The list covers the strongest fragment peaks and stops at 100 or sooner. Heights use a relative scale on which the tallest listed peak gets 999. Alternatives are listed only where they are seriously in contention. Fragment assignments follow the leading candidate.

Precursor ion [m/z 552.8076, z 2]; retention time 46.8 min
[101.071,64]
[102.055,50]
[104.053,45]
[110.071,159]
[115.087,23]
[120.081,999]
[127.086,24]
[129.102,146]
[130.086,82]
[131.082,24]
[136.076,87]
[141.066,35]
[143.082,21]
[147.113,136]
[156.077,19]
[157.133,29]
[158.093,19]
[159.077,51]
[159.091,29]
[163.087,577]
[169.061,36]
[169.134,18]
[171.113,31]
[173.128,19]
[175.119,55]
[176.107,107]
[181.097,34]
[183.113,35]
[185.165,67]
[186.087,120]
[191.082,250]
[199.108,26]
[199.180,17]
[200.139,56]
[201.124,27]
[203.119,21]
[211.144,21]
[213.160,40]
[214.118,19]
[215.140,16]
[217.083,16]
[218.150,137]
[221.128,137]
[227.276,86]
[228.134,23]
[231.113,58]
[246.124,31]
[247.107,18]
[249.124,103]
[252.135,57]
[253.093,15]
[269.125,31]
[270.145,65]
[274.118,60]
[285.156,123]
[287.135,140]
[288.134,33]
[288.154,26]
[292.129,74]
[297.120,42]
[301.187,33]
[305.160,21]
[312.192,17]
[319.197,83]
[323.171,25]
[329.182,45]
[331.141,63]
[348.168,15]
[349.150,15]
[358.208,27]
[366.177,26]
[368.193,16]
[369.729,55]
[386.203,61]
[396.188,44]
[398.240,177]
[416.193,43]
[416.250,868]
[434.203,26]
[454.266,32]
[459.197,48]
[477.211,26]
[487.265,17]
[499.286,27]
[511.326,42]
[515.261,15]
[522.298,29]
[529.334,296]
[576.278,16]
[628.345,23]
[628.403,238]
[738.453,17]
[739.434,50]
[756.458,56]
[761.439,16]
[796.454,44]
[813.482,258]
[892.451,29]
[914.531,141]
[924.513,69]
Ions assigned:
147.113	y1 +K
218.150	y2 +A
319.197	y3 +T
416.250	y4 +P
529.334	y5 +L
628.403	y6 +V
756.458	y7 +Q
813.482	y8 +G
914.531	y9 +T
191.082	b1 +(carb)-F
292.129	b2 +T
349.150	b3 +G
477.211	b4 +Q
576.278	b5 +V
129.102	y1-H2O
130.086	y1-NH3
200.139	y2-H2O
201.124	y2-NH3
301.187	y3-H2O
398.240	y4-H2O
511.326	y5-H2O
738.453	y7-H2O
739.434	y7-NH3
369.729	y7-H2O^2
796.454	y8-NH3
274.118	b2-H2O
331.141	b3-H2O
459.197	b4-H2O
163.087	a1
131.082	internal TG-CO
141.066	internal TG-H2O
158.093	internal GQ-CO
159.077	internal TG
171.113	internal PT-CO
181.097	internal PT-H2O
185.165	internal VL-CO
186.087	internal GQ
199.108	internal PT
211.144	internal LP
213.160	internal VL
228.134	internal QV
252.135	internal PTA-H2O
269.125	internal TGQ-H2O
270.145	internal PTA
285.156	internal GQV
287.135	internal TGQ
312.192	internal LPT
386.203	internal TGQV
101.071	Imm-Q
120.081	Imm-F
Interpretation: (carb)-FTGQVLPTAK
Est. probability: 0.90
PTMs: carbamylation on the N-terminus
Error: +2.8 ppm
Backbone bonds with an ion: 9 of 9
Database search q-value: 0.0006
Stretches of unproven order: none

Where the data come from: Digestion of the proteins employed trypsin. The peptide ions were fragmented by HCD.